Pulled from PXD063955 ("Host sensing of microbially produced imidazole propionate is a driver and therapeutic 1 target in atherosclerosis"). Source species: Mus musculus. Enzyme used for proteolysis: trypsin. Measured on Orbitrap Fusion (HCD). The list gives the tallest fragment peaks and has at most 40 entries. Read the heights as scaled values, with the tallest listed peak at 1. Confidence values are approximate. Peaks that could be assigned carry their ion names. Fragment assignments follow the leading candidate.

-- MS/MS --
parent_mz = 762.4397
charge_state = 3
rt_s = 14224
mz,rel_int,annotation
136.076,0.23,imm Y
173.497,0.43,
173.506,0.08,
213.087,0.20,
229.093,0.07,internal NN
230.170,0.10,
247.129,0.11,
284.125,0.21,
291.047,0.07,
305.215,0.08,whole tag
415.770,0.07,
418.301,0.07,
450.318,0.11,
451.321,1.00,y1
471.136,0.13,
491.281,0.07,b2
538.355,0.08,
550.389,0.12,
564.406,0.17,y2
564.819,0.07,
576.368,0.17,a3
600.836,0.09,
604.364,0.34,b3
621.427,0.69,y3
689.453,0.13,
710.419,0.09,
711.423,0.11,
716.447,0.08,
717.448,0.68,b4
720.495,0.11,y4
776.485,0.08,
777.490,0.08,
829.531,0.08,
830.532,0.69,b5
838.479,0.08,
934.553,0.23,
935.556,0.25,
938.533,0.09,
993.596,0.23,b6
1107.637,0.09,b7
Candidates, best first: {"[+304.2071]-EGLLLYNTENNVGLK[+304.2071]": "99%"}
Elemental formula: C90[13C]14H171N21[15N]4O31; Explained intensity: 59%; Bond coverage: 10 of 14; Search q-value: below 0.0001; Organism: Mus musculus; Neutral mass: 2284.297 Da; Order not shown by the fragments: E1-G2, T8-N11
Probable second peptide in the scan: [+304.2071]-AVTISGTPDAIIQC[+57.0215]VK[+304.2071]/3 at m/z 761.11, with 550.39: y2, 689.45: b4, 710.42: y3, 776.49: b5, 838.48: y4, 934.55: b7